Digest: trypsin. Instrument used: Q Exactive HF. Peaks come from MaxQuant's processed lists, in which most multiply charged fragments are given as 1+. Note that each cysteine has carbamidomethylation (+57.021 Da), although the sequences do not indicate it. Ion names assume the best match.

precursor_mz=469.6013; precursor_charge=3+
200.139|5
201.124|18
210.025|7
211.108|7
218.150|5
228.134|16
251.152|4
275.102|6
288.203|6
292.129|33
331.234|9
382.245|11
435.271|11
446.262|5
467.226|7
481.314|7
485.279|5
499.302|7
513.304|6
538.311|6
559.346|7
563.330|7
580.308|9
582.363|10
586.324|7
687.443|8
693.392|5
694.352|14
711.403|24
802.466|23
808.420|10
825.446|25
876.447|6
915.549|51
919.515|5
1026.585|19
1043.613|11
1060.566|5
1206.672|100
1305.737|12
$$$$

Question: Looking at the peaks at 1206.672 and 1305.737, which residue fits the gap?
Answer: Observed 99.065, residue mass 99.068, matched to valine (V).

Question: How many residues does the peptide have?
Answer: It contains 12 residues.

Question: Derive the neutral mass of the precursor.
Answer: First m/z − 1.00728, then × 3: 1405.782 Da.

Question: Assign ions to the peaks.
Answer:
y2 +AK 218.15
y3 +L 331.23
y4 +D 446.26
y5 +L 559.35
y6 +K 687.44
y7 +D 802.47
y8 +I 915.55
y9 +Q 1043.61
y10 +Y 1206.67
y11 +V 1305.74
b2 +TV 201.12
y2-H2O 200.14
y9-NH3 1026.59
y9-H2O++ 513.30
b10-H2O++ 586.32
internal-YQ 292.13

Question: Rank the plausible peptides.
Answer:
1. TVYQIDKLDLAK (confidence 0.99)

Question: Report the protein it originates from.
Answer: ATP-dependent RNA helicase HAS1 (HAS1, Q03532, Saccharomyces cerevisiae), residues 461 to 472.

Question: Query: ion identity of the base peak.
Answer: At m/z 1206.672: y10, corresponding to the last 10 residues (YQIDKLDLAK), charge 1+.